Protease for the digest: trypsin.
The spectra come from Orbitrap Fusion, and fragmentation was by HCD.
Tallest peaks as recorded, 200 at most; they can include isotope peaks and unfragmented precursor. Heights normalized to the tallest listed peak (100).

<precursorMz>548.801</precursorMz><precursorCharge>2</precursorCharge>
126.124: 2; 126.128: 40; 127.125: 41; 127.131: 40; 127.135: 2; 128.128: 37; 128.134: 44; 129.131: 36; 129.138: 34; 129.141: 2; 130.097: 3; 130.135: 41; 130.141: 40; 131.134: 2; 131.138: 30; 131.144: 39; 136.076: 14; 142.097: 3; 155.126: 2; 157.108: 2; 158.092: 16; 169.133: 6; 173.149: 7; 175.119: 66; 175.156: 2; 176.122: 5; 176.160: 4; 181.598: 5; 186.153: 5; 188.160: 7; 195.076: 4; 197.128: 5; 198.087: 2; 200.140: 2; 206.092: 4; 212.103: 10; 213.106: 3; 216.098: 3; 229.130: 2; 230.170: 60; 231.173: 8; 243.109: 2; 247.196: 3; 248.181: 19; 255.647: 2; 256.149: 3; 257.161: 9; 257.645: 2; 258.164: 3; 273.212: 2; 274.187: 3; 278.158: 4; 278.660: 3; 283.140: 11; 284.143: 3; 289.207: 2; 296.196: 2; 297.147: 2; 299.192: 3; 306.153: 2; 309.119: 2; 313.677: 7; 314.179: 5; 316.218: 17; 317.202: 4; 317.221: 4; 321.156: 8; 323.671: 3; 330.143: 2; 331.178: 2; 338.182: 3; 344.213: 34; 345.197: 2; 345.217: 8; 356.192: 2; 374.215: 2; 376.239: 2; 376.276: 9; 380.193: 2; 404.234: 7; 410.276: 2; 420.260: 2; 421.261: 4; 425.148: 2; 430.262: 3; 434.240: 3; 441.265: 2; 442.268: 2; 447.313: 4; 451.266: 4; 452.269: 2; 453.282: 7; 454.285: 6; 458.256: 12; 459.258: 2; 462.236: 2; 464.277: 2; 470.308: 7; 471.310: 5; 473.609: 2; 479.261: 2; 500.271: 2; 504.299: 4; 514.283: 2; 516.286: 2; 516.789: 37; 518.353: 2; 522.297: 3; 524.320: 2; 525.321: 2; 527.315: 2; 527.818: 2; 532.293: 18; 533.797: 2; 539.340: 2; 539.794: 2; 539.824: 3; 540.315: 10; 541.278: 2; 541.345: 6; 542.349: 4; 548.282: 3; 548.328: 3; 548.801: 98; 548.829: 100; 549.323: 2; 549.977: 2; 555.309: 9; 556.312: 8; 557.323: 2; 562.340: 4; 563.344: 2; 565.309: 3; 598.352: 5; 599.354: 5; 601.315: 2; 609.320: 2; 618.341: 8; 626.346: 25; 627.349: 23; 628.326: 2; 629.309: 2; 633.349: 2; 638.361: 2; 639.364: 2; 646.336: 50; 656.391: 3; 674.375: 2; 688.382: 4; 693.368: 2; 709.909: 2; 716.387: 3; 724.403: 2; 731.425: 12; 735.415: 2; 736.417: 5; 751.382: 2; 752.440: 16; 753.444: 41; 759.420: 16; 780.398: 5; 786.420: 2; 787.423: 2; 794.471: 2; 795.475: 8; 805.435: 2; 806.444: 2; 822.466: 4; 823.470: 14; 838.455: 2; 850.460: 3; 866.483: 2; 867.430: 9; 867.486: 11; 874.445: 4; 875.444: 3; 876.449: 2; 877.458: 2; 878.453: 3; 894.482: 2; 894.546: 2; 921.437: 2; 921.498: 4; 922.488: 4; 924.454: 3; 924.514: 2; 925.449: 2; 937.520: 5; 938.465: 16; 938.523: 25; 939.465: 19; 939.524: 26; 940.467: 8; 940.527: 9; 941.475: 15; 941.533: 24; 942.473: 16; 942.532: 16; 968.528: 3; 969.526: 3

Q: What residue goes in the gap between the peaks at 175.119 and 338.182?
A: Difference 163.063, in line with tyrosine (Y) (residue mass 163.063).

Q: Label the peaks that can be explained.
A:
- 126.124: reporter ion
- 126.128: reporter ion
- 127.125: reporter ion
- 127.131: reporter ion
- 127.135: reporter ion
- 128.128: reporter ion
- 128.134: reporter ion
- 129.131: reporter ion
- 129.138: reporter ion
- 129.141: reporter ion
- 130.135: reporter ion
- 130.141: reporter ion
- 131.134: reporter ion
- 131.138: reporter ion
- 131.144: reporter ion
- 136.076: immonium Y
- 157.108: y(1)-H2O
- 158.092: y(1)-NH3
- 175.119: y(1)
- 176.122: y(1) M+1
- 230.170: intact tag
- 231.173: intact tag M+1
- 289.207: a(1)
- 317.202: b(1)
- 321.156: y(2)-NH3
- 330.143: int(SQN)
- 338.182: y(2)
- 356.192: int(QNL)
- 376.239: a(2)
- 404.234: b(2)
- 434.240: y(3)-NH3
- 451.266: y(3)
- 452.269: y(3) M+1
- 504.299: a(3)
- 514.283: b(3)-H2O
- 532.293: b(3)
- 539.794: parent-H2O++
- 548.801: parent++
- 565.309: y(4)
- 618.341: a(4)
- 628.326: b(4)-H2O
- 629.309: b(4)-NH3
- 646.336: b(4)
- 693.368: y(5)
- 731.425: a(5)
- 759.420: b(5)
- 780.398: y(6)
- 894.482: a(6)
- 922.488: b(6)

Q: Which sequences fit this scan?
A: [+229.1629]-SSQNLYR
Match confidence: very high
Competing matches: nothing close

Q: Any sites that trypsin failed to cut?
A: None present.